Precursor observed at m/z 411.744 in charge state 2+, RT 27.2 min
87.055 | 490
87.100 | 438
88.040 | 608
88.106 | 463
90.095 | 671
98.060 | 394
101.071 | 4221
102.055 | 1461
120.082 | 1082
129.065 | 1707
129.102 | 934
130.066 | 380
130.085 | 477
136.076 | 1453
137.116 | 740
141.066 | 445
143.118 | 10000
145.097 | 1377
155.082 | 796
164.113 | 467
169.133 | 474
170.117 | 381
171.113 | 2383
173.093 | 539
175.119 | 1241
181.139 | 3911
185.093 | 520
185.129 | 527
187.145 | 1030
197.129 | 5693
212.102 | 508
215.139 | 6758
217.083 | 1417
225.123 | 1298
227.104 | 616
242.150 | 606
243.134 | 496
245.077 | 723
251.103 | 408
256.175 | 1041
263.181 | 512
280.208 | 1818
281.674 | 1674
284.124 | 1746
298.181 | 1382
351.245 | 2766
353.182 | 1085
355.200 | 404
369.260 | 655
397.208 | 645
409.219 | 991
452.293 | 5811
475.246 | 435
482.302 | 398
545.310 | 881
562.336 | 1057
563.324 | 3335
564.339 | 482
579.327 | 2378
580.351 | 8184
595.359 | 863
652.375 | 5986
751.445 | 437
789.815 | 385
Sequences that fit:
* AVGPEITK[Label:13C(6)15N(2)] (99%)
Elemental formula: C30[13C]6H63N7[15N]2O12 | Monoisotopic mass: 821.4738 Da | Share of listed intensity explained: 29% | Bond coverage: 5 of 7 | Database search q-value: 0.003 | From protein: Serine/threonine-protein phosphatase 2A 65 kDa regulatory subunit A alpha isoform (PPP2R1A, P30153) | Species: Homo sapiens | Precursor neutral mass: 821.473 Da
Peaks accounted for: {"102.055": "immonium E", "137.116": "y1-H2O", "143.118": "a2", "171.113": "b2", "256.175": "y2", "284.124": "int GPE", "298.181": "y5^2", "351.245": "y3-H2O", "369.260": "y3", "397.208": "int GPEI", "595.359": "y5", "652.375": "y6", "751.445": "y7"}

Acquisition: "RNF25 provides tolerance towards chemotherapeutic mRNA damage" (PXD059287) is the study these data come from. The analysed material came from Homo sapiens. Sample details: strain: HAP1; material: cells; dose: 5 µM; time: 4 hours; extract: diGly (ubiquitin remnant) peptide enrichment. Digestion: trypsin. Instrument = Q Exactive Plus; fragmentation = HCD.